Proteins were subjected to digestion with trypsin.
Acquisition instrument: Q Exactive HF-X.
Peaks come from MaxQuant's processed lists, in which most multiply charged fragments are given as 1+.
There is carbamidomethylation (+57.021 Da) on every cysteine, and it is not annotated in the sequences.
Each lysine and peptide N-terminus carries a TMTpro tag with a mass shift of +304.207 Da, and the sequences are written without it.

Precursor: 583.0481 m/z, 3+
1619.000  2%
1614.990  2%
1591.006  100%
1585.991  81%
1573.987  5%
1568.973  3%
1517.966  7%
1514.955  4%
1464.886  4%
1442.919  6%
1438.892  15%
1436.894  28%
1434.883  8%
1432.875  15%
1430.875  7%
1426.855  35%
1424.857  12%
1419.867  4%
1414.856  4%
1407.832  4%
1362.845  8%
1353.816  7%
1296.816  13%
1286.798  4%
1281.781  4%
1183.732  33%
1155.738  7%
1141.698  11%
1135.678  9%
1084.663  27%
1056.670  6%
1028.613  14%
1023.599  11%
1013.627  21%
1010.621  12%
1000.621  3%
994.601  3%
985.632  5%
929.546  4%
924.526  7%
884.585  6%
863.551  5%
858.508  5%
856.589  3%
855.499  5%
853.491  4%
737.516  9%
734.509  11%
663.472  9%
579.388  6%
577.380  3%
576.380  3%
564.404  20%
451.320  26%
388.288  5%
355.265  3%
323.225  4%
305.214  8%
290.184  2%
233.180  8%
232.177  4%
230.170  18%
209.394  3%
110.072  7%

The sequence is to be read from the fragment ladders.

Given a precursor m/z of 583.0481 and a charge of 3+, the neutral mass equals 1746.122 Da.

y series, read from the C-terminus, beginning at water plus a proton (19.018):
y1 451.320: +432.302 = K(+304.21)
y2 564.404: +113.084 = L/I
y3 663.472: +99.068 = V
y4 734.509: +71.037 = A
y5 863.551: +129.042 = E
y6 1010.621: +147.070 = F
From the last y ion to the intact peptide (MH+): 736.51 = K(+304.21) with the terminal +304.21

b ladder from the N-terminus, baseline proton = 1.007:
b1 737.516: +736.509 = K(+304.21) with the terminal +304.21
b2 884.585: +147.069 = F
b3 1013.627: +129.042 = E
b4 1084.663: +71.036 = A
b5 1183.732: +99.069 = V
b6 1296.816: +113.084 = L/I
MH+ - H2O - last b ion: 432.30 = K(+304.21)

The spectrum is assigned to KFEAVIK, calculated mass 1746.123 Da. The ladders do not distinguish L from I.

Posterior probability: 99%
Assignments: y1 (451.320) | y2 (564.404) | y3 (663.472) | y4 (734.509) | y5 (863.551) | y6 (1010.621) | b1 (737.516) | b2 (884.585) | b3 (1013.627) | b4 (1084.663) | b5 (1183.732) | b6 (1296.816) | a2 (856.589) | a3 (985.632) | a4 (1056.670) | a5 (1155.738) | whole tag (305.214)